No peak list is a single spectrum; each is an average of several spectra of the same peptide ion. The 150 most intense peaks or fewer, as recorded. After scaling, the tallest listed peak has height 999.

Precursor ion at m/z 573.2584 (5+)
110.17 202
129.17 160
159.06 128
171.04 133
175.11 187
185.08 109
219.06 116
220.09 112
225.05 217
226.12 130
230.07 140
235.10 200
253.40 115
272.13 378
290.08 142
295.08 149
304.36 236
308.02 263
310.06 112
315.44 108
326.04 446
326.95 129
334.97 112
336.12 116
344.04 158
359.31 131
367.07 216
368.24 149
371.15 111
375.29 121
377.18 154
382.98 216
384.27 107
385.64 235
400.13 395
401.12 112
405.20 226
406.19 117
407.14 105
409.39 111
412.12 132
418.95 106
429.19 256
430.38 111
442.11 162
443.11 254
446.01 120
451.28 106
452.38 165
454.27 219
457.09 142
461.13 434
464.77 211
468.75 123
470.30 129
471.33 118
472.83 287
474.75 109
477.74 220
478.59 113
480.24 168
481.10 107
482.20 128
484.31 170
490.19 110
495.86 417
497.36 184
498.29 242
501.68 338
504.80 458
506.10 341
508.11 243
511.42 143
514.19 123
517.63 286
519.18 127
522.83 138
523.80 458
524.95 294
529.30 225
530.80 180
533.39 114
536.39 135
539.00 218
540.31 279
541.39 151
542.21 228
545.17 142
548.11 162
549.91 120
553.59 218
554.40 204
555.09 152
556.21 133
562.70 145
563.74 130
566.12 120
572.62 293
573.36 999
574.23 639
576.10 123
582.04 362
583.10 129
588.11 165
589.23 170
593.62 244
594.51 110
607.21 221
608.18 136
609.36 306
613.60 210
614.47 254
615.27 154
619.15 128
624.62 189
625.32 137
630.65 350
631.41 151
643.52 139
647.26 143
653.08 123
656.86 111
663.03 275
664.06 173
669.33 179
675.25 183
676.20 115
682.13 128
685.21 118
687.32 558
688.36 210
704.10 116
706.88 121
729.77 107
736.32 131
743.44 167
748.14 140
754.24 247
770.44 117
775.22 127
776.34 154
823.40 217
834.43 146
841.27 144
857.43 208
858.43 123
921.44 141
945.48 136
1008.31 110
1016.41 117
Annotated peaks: 175.11 y(1), 272.13 y(2), 400.13 y(3), 529.30 y(4), 687.32 y(6), 834.43 y(7), 921.44 y(8), 706.88 y(13)^2+, 326.04 b(3), 625.32 b(6), 754.24 b(7), 841.27 b(8), 542.21 b(10)^2+, 171.04 b(2)-H2O, 401.12 y(3) M+1, 688.36 y(6) M+1
Ranking: {"TSHPTTESNQTQ(deam)HSVM(ox)ASSM(ox)GTEKPR": 0.45, "TSHPTTESN(deam)QTQHSVM(ox)ASSM(ox)GTEKPR": 0.25, "TSHPTTESNQ(deam)TQHSVM(ox)ASSM(ox)GTEKPR": 0.25}
The doubt is over which residue is modified.

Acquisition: The biological material was derived from Zea mays. Method used for fragmentation: HCD. Fragments were measured at unit resolution, so match them within 0.5 m/z.